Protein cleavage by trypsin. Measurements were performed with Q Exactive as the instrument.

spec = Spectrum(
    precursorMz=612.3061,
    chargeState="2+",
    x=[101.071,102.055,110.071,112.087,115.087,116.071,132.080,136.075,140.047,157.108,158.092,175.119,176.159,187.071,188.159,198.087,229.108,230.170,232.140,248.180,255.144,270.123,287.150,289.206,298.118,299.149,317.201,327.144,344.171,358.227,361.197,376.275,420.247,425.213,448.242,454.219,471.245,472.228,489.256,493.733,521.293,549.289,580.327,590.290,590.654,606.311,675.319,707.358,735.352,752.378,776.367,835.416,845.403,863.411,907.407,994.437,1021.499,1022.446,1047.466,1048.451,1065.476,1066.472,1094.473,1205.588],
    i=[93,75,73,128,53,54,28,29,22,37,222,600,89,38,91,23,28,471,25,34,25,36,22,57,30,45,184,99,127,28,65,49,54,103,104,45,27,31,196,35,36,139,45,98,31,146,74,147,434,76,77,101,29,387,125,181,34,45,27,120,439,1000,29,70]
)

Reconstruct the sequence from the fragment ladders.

Precursor m/z 612.3061 at 2+ works out to 1222.598 Da neutral mass.

y-ion series, C-terminus onward, starting at 19.018 (water plus a proton):
y1 175.119: +156.101 = R
y2 361.197: +186.078 = W
y3 489.256: +128.059 = Q
y ion 675.319: +186.063 = a gap (could be W, or A + D, or E + G, in either order)
y ion 776.367: +101.048 = T
y ion 907.407: +131.040 = M
Spacing between the final y ion and MH+: 316.20 = S with the terminal +229.16

The b series goes from the N-terminus, and its starting value is a proton (1.007):
b1 317.201: +316.194 = S with the terminal +229.16
b2 448.242: +131.041 = M
b3 549.289: +101.047 = T
b4 606.311: +57.022 = G
b5 735.352: +129.041 = E
b6 863.411: +128.059 = Q
Beyond the last b ion, up to the whole peptide (MH+, less water): 342.18 = a gap (could be R + W, in either order)

The peptide that matches is [+229.1629]-SMTGEQWR, with a calculated mass of 1222.597 Da.

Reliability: 99%
Ions assigned: 101.071 (imm. Q); 102.055 (imm. E); 112.087 (imm. R-17); 157.108 (y1-18); 158.092 (y1-17); 175.119 (y1); 187.071 (int(GE)); 230.170 (intact tag); 289.206 (a1); 317.201 (b1); 344.171 (y2-17); 361.197 (y2); 420.247 (a2); 448.242 (b2); 471.245 (y3-18); 472.228 (y3-17); 489.256 (y3); 521.293 (a3); 549.289 (b3); 606.311 (b4); 675.319 (y5); 707.358 (a5); 735.352 (b5); 776.367 (y6); 835.416 (a6); 845.403 (b6-18); 863.411 (b6); 907.407 (y7)